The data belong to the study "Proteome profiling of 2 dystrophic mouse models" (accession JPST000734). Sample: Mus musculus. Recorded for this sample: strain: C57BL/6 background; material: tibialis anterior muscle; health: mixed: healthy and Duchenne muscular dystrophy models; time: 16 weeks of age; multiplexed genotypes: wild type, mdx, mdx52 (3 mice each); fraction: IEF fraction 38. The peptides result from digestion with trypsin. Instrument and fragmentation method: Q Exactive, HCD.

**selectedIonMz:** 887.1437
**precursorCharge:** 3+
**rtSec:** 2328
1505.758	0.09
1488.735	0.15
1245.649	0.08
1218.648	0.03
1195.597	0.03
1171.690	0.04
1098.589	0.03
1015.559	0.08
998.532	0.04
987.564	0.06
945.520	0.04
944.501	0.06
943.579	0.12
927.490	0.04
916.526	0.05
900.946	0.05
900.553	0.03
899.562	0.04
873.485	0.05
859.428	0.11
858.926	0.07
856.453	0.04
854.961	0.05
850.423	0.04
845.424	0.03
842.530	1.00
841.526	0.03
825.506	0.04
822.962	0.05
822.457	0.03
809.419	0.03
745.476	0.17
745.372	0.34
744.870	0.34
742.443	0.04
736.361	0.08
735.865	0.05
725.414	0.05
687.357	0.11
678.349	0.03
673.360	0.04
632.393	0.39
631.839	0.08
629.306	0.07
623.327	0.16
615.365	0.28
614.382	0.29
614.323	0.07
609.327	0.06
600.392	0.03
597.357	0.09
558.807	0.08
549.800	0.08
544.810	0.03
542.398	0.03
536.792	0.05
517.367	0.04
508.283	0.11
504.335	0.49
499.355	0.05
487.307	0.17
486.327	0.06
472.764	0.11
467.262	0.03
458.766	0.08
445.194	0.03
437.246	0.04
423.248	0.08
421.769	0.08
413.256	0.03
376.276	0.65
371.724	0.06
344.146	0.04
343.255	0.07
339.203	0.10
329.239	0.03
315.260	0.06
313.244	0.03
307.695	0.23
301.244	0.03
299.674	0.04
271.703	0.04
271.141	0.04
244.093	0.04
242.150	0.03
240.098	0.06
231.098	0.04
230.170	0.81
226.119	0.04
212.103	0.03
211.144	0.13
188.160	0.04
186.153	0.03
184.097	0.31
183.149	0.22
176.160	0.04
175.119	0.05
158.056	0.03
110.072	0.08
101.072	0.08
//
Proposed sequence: [TMT6plex]-IRDQMAATEQDK[Succinyl]TPLQQK[TMT6plex], probability 90%
Calculated mass: 2658.4053 Da; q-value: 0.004; Source protein: Sarcoplasmic/endoplasmic reticulum calcium ATPase 1 (Atp2a1, Q8R429); Protein positions: 235-252; Precursor neutral mass: 2658.409 Da; Residues the ladder does not order: none
Fragment matches:
- Imm-Q, 101.07
- internal PL-CO, 183.15
- internal PL, 211.14
- tag ion, 230.17
- internal TE, 231.10
- internal LQ, 242.15
- internal DQ, 244.09
- b3(2+), 307.70
- a1, 315.26
- internal PLQ, 339.20
- b1, 343.26
- internal DK[Succinyl], 344.15
- b4(2+), 371.72
- y1, 376.28
- y5-NH3(2+), 413.26
- y5(2+), 421.77
- b5(2+), 437.25
- internal DK[Succinyl]T, 445.19
- internal PLQQ, 467.26
- b6(2+), 472.76
- y2-H2O, 486.33
- y2-NH3, 487.31
- b2, 499.36
- y2, 504.34
- b7(2+), 508.28
- b8-H2O(2+), 549.80
- b8(2+), 558.81
- b3-NH3, 597.36
- b9-H2O(2+), 614.32
- b3, 614.38
- y3-NH3, 615.37
- b9(2+), 623.33
- y3, 632.39
- b10-H2O(2+), 678.35
- b10(2+), 687.36
- b4-NH3, 725.41
- b11-H2O(2+), 735.87
- b11-NH3(2+), 736.36
- b4, 742.44
- b11(2+), 744.87
- b11(2+) 13C, 745.37
- y4, 745.48
- y5-NH3, 825.51
- y5, 842.53
- b5-NH3, 856.45
- b12(2+), 858.93
- b12(2+) 13C, 859.43
- b5, 873.49
- b6-NH3, 927.49
- y6, 943.58
- a7, 987.56
- b7-NH3, 998.53
- b7, 1015.56
- b8-H2O, 1098.59
- y7, 1171.69
- b9, 1245.65
- b11, 1488.74